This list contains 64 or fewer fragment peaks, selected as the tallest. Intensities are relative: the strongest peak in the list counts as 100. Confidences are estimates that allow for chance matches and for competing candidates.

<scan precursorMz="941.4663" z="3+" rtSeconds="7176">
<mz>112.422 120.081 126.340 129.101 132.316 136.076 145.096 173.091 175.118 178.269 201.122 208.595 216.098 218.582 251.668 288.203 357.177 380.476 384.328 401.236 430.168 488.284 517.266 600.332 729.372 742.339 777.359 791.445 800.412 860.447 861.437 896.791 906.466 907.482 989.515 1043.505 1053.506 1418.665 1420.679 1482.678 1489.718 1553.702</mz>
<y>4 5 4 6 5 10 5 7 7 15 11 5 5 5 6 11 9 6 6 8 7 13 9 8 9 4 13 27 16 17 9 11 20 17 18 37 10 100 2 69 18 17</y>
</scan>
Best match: TAISQVEAGADIIAPSNMM[+15.9949]DGFVAEIR
Confidence in the match: 0.95
Lower-ranked matches: TAISQVEAGADIIAPSNM[+15.9949]MDGFVAEIR (prob. 0.05)
The doubt is over which residue is modified.
Modified residues: oxidation on M19; Chemical formula: C120H196N32O42S2; Precursor error: +5.1 ppm; Share of listed intensity explained: 71%; Bonds covered: 13 of 26; Stretches of unproven order: T1-A2, I3-V6, G9-D11, P15-M18, G21-V23, A24-E25
Fragment assignments under the best match:
mz,ion
120.081,imm. F
145.096,a2
173.091,b2
175.118,y1
201.122,internal-IS
216.098,internal-SQ
288.203,y2
357.177,internal-QVE
488.284,y4
600.332,b6
729.372,b7
777.359,y14++
791.445,y7
800.412,b8
906.466,y8
1043.505,b11
1053.506,y9
1418.665,y13-CH4SO
1482.678,y13
1489.718,y14-CH4SO
1553.702,y14

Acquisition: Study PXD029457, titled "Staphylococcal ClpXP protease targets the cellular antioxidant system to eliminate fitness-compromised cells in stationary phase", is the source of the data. Organism of origin: Staphylococcus aureus. The study asks how Staphylococcus aureus maintains population fitness in stationary phase after growth with excess glucose, proposing that acetate-induced protein damage triggers ClpXP-dependent cell death by degrading antioxidant capacity. Proteomes of a clpP mutant and wild type were compared in stationary phase, with three biological replicates per group. Digestion protease: trypsin. These spectra were measured on Orbitrap Fusion Lumos.